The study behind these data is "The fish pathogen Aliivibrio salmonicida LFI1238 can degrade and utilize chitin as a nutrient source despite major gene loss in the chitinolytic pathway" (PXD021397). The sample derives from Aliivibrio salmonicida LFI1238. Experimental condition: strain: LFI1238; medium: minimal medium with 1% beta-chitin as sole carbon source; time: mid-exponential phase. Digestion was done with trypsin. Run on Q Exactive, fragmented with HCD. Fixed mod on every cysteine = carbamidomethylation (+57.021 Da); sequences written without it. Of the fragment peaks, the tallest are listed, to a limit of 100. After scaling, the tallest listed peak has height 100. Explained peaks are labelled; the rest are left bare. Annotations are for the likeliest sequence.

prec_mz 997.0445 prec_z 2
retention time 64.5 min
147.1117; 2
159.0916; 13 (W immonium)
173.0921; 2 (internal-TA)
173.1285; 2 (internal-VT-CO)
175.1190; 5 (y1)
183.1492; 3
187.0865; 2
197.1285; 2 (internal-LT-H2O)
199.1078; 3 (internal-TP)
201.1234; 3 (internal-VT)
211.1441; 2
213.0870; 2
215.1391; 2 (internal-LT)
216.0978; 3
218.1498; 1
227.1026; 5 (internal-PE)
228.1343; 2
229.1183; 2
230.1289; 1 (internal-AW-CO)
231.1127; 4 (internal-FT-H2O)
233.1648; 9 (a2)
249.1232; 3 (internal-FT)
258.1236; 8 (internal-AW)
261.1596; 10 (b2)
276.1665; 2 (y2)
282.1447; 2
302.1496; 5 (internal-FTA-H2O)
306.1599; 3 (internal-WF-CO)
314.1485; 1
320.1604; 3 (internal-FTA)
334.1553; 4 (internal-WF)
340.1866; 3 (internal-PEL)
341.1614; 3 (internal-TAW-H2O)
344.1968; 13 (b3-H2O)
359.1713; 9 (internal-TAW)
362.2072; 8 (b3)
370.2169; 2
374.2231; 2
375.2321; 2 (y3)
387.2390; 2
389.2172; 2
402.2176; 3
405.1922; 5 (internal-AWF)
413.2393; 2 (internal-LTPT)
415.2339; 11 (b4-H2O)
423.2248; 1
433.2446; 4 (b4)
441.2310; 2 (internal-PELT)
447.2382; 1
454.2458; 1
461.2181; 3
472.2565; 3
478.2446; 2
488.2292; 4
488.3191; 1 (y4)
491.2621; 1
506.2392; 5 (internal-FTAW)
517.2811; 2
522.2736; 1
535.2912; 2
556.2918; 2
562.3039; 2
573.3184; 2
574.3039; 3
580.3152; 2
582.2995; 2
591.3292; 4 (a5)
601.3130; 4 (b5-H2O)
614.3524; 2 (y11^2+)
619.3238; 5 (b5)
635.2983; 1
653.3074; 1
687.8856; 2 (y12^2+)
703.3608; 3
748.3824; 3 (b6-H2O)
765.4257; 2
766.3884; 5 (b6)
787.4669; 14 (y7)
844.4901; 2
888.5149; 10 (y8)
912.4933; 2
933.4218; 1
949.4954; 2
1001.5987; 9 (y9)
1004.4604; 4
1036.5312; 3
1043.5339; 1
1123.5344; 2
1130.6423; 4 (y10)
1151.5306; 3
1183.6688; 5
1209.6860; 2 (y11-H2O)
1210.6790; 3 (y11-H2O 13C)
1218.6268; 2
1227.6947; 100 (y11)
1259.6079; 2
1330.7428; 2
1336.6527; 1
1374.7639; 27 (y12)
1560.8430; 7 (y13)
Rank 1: LFTAWFPELTPTTLVTR (near certain)
Modifications: none
Share of listed intensity explained: 77%
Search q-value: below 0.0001
Protein's organism: Aliivibrio salmonicida
Order not fixed by the main ion series: L1-F2, P11-T13
Likely co-fragmented peptide: NVRPDYM[Oxidation]GAFWSLVNWSFVEENLAK (3+), giving y1 147.1117, y2 218.1498, b3 370.2169, b5 582.2995, y6 703.3608, y8 949.4954, y9 1036.5312, y11 1336.6527